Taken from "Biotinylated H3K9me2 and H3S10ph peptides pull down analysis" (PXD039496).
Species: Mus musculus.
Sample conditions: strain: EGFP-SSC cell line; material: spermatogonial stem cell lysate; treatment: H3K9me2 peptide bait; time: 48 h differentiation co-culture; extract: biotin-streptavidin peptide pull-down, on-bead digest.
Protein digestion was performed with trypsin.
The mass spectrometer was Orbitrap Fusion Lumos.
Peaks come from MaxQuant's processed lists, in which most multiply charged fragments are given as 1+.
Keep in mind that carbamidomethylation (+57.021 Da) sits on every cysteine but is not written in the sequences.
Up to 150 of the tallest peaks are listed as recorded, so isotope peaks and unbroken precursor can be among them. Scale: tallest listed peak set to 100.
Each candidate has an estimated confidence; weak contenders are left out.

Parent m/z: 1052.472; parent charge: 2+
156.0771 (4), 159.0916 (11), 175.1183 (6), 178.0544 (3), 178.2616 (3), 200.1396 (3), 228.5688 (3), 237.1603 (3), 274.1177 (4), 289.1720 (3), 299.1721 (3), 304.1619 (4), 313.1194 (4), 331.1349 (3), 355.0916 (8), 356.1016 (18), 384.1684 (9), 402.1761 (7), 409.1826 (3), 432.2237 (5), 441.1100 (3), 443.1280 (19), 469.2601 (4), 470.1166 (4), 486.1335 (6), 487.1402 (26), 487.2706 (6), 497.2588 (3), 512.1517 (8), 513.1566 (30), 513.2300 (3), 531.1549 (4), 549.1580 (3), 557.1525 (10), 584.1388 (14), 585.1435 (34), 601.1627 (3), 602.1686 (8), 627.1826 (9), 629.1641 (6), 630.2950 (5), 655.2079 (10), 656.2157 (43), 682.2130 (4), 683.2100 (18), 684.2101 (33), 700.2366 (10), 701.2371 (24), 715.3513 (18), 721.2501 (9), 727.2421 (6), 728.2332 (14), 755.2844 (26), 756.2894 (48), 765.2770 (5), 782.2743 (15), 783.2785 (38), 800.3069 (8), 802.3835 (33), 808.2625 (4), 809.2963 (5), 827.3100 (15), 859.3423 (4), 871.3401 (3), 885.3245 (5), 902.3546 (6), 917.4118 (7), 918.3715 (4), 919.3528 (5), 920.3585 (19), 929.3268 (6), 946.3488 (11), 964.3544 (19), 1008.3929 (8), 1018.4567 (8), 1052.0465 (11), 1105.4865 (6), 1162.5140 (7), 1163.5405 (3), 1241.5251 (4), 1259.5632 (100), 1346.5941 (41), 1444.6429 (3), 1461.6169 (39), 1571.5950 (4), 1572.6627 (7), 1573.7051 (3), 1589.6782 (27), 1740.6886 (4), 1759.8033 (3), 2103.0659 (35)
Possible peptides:
1. ASWGLQDSPGSTDSPWQER | 0.99
Modified residues: none | Intensity explained: 31% | Backbone bonds with an ion: 15 of 18 | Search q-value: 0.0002 | Protein match: Inner centromere protein (Incenp, Q9WU62) | Species: Mus musculus | Measured neutral mass: 2102.929 Da
Peak labels: 175.12 -> y1, 304.16 -> y2, 432.22 -> y3, 715.35 -> y5, 802.38 -> y6, 917.41 -> y7, 1018.46 -> y8, 1105.49 -> y9, 1162.51 -> y10, 1259.56 -> y11, 1346.59 -> y12, 1461.62 -> y13, 1589.68 -> y14, 1759.80 -> y16, 402.18 -> b4, 1572.66 -> y14-NH3, 384.17 -> b4-H2O, 299.17 -> internal GLQ, 159.09 -> immonium W